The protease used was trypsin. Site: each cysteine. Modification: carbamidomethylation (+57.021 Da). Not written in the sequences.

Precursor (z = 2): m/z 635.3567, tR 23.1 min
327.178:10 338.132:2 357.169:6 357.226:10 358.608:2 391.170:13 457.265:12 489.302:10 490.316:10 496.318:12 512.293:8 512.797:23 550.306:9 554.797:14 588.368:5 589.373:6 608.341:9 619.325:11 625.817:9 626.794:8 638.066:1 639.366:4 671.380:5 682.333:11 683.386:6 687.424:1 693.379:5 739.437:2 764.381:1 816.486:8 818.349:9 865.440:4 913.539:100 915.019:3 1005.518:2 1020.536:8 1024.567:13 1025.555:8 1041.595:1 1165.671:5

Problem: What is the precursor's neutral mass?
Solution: The calculation (m/z − 1.00728) × 2 returns 1268.699 Da.

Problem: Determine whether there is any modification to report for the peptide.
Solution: Negative.

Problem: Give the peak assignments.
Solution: 489.302 is y4; 588.368 is y5; 816.486 is y7; 913.539 is y8; 457.265 is y8 2+; 1041.595 is y9; 682.333 is b6; 1024.567 is y9-NH3; 512.293 is y9-H2O 2+; 512.797 is y9-NH3 2+; 764.381 is b7-NH3; 865.440 is b8-NH3; 639.366 is int(PEVVTL)

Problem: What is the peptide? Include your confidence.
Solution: DLQPEVVTLQK (0.99)

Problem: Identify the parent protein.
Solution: phosphatidate phosphatase (LOC104249152, A0A1U7YPB9, Nicotiana sylvestris), residues 409 to 419; it is shared, with other genes numbering 1.

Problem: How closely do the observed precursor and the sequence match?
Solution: Calculation gives m/z 635.3561, hence an error of +1.0 ppm.